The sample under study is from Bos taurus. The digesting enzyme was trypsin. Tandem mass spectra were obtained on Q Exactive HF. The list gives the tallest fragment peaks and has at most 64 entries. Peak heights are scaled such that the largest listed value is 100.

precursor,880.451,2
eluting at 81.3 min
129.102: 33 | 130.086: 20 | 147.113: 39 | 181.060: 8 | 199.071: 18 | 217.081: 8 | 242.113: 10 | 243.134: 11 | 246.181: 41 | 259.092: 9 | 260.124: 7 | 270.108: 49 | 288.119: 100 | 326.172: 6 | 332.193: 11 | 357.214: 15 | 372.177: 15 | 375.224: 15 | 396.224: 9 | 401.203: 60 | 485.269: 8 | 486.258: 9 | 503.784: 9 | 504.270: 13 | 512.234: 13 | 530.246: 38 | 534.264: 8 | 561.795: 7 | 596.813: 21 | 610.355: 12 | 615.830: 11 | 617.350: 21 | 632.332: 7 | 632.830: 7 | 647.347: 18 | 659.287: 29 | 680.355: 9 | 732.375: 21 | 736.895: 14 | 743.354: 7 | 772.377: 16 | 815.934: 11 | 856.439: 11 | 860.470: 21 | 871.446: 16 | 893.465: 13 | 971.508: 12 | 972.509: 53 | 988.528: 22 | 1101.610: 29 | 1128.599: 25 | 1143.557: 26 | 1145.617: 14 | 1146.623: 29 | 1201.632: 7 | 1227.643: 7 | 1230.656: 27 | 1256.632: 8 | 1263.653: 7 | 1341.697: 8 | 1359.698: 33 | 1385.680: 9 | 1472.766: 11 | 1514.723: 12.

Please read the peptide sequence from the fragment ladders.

The precursor ion at m/z 880.451 carries charge 2+, so its neutral mass is 1758.887 Da.

y series, C-terminal end first, starting from the mass of water plus a proton (19.018):
y1 147.113: +128.095 = K
y2 246.181: +99.068 = V
y3 375.224: +129.043 = E
y4 504.270: +129.046 = E
y5 617.350: +113.080 = L/I
y6 732.375: +115.025 = D
y7 860.470: +128.095 = K
y8 988.528: +128.058 = Q
y9 1101.610: +113.082 = L/I
y10 1230.656: +129.046 = E
y11 1359.698: +129.042 = E
The whole peptide (MH+) lies 400.20 above the last y ion, matching a gap of unknown composition

Series: b; read from: N-terminus; start: a proton (1.007):
b2 217.081: +216.074 = a gap that could be D + T, or E + S
b3 288.119: +71.038 = A
b4 401.203: +113.084 = L/I
b5 530.246: +129.043 = E
b6 659.287: +129.041 = E
b7 772.377: +113.090 = L/I
b? 1143.557: +371.180 = a gap of unknown composition
b? 1256.632: +113.075 = L/I
b? 1385.680: +129.048 = E
b? 1514.723: +129.043 = E
Last b -> MH+ - H2O (whole peptide): 227.16 = a gap that could be K + V

Combined: <216.074>ALEELQKDLEEVK. These steps give only the mass of each gap. Mass does not tell L from I, so L stands for either.

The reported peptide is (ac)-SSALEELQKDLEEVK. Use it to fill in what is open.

216.074 Da is (ac)-SS, whose residues add up to 216.075.
The peptide's calculated mass is 1758.889 Da.

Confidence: 99%
Peak labels:
mz,ion
129.102,y1-H2O
130.086,y1-NH3
147.113,y1
199.071,b2-H2O
217.081,b2
243.134,int(LE)
246.181,y2
259.092,int(EE)
260.124,a3
270.108,b3-H2O
288.119,b3
357.214,y3-H2O
372.177,int(LEE)
375.224,y3
401.203,b4
485.269,int(LQKD)
486.258,y4-H2O
504.270,y4
512.234,b5-H2O
530.246,b5
615.830,y10^2
617.350,y5
659.287,b6
680.355,y11^2
732.375,y6
736.895,y12^2
772.377,b7
815.934,y14^2
860.470,y7
871.446,precursor-H2O^2
971.508,y8-NH3
988.528,y8
1101.610,y9
1143.557,b10
1230.656,y10
1256.632,b11
1341.697,y11-H2O
1359.698,y11
1385.680,b12
1514.723,b13